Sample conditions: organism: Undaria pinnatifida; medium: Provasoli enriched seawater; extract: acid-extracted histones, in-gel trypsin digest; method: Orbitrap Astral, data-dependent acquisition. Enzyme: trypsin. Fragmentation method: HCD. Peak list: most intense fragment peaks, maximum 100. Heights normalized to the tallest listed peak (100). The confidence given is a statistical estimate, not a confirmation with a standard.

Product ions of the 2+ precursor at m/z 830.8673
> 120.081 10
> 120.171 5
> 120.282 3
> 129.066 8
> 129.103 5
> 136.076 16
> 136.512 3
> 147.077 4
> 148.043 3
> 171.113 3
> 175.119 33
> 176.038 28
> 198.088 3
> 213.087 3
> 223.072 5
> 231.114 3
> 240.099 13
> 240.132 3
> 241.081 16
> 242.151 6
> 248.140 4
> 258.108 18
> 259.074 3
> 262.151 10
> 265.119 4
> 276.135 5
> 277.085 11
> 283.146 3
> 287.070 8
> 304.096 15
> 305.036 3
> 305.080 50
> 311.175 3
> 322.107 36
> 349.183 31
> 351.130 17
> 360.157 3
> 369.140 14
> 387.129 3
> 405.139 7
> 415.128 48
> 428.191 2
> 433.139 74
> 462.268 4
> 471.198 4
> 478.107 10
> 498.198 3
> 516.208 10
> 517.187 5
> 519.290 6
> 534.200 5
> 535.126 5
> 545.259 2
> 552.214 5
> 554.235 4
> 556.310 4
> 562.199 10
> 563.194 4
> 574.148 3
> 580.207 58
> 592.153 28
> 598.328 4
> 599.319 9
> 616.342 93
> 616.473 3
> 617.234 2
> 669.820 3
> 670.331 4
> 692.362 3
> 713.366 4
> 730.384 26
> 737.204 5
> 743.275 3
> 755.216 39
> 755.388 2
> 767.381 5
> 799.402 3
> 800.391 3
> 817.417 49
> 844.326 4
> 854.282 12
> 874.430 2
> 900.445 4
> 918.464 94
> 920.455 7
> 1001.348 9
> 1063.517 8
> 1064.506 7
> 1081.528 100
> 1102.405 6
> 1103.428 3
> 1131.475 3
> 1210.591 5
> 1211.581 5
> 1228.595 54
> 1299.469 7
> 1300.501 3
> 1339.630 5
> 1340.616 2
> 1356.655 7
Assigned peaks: y1 = 175.12, y2 = 262.15, y3 = 349.18, y4 = 462.27, y5 = 519.29, y6 = 616.34, y7 = 730.38, y8 = 817.42, y9 = 918.46, y10 = 1081.53, y11 = 1228.60, y12 = 1356.66, b1 = 176.04, b2 = 305.08, b3 = 433.14, b4 = 580.21, b5 = 743.28, b6 = 844.33, y6-18 = 598.33, y6-17 = 599.32, y8-18 = 799.40, y8-17 = 800.39, y9-18 = 900.45, y10-18 = 1063.52, y10-17 = 1064.51, y11-18 = 1210.59, y11-17 = 1211.58, y12-17 = 1339.63, y12-18^2 = 669.82, b2-64 = 241.08, b2-18 = 287.07, b3-64 = 369.14, b3-18 = 415.13, b4-64 = 516.21, b4-18 = 562.20, a1 = 148.04, a2 = 277.09, a4 = 552.21, GL internal = 171.11, EQ-18 internal = 240.10, QF-28 internal = 248.14, EQ internal = 258.11, YT internal = 265.12, QF internal = 276.14, Imm-F = 120.08, Imm-Y = 136.08
Proposed peptide: (+27.99)-M(+15.99)EQFYTSNPGLSSR
Probability: 0.90
Other contenders: nothing close
PTMs: formylation on the N-terminus and oxidation on M1
Formula: C70H105N19O26S
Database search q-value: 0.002
From protein: Conserved protein CbbX (cbbX, A0A6B7IL28)
Position in protein: 188-201
Order not shown by the fragments: none